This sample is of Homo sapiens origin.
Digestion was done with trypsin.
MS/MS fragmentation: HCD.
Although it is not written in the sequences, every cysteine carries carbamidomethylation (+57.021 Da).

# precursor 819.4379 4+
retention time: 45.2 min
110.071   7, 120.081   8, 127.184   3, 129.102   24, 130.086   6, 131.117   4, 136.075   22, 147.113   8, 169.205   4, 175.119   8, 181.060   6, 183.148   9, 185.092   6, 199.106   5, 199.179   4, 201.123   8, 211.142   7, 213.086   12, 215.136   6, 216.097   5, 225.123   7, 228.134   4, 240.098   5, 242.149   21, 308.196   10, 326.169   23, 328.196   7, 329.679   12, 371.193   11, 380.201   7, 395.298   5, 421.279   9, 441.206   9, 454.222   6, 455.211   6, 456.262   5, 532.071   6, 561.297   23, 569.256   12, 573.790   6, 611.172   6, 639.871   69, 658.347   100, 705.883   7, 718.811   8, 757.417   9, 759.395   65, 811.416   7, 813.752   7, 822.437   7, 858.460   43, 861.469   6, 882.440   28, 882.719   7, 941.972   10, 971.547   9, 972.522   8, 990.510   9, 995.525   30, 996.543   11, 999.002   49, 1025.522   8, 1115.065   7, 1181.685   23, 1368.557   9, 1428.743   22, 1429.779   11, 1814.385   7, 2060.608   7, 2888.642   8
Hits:
1) LQEVFGHAIKAAYPDLENPPLLVTPSQQAK, probability 99%
PTMs: none | Calculated mass: 3273.7398 Da | Precursor mass error: -5.3 ppm | Matched intensity: 78% | Protein match: Arginine--tRNA ligase, cytoplasmic (RARS1, P54136) | Species: Homo sapiens
Annotated peaks: imm H (110.07); imm F (120.08); y1-H2O (129.10); y1-NH3 (130.09); imm Y (136.08); y1 (147.11); internal PL-CO (183.15); internal PS (185.09); internal TP (199.11); y2-NH3 (201.12); internal PL (211.14); internal PD (213.09); internal SQ (216.10); b2-NH3 (225.12); b2 (242.15); internal PPL (308.20); internal PDL (326.17); y3-H2O (328.20); y6 2+ (329.68); b3 (371.19); y7 2+ (380.20); internal PPLL (421.28); internal PSQQ (441.21); internal PDLE (455.21); y5 (561.30); internal PDLEN (569.26); y12 2+ (639.87); y6 (658.35); b13-H2O 2+ (705.88); y7 (759.40); b7 (811.42); y8 (858.46); b8 (882.44); b17 2+ (941.97); y9 (971.55); b9 (995.53); b18 2+ (999.00); y11 (1181.69); b13 (1428.74)